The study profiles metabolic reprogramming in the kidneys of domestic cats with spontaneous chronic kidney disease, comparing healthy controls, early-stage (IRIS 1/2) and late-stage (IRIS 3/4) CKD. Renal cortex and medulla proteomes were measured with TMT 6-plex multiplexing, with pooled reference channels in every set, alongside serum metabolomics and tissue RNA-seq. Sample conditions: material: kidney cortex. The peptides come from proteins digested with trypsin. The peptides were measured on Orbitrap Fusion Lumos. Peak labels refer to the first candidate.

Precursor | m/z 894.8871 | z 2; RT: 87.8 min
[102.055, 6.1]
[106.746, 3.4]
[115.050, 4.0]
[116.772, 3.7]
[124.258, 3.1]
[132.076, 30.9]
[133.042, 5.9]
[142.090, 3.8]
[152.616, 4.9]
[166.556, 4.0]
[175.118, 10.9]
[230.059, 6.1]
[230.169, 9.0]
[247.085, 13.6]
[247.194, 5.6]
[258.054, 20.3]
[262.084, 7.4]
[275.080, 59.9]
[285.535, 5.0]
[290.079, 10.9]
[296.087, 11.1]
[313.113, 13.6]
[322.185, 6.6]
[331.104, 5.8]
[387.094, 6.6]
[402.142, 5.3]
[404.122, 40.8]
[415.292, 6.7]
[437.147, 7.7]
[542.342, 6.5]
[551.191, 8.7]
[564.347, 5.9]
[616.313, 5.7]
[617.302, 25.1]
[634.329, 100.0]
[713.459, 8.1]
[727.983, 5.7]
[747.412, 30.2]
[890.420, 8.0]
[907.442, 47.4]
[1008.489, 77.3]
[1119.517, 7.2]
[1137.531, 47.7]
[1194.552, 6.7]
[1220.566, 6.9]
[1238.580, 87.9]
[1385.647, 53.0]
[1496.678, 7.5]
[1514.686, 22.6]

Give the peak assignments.
y1 at 175.118, y2 at 322.185, y5 at 634.329, y6 at 747.412, y7 at 907.442, y8 at 1008.489, y9 at 1137.531, y10 at 1238.580, y11 at 1385.647, y12 at 1514.686, b2 at 275.080, b3 at 404.122, b4 at 551.191, y5-H2O at 616.313, y5-NH3 at 617.302, y7-NH3 at 890.420, y9-H2O at 1119.517, y10-H2O at 1220.566, y12-H2O at 1496.678, b2-NH3 at 258.054, b3-NH3 at 387.094, a2 at 247.085, internal TC(+57.02) at 262.084, internal C(+57.02)E at 290.079, internal C(+57.02)EF at 437.147, imm. E at 102.055, imm. C(cam) at 133.042

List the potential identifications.
NC(+57.02)EFTETC(+57.02)LPSQFR
Assignment confidence: 99%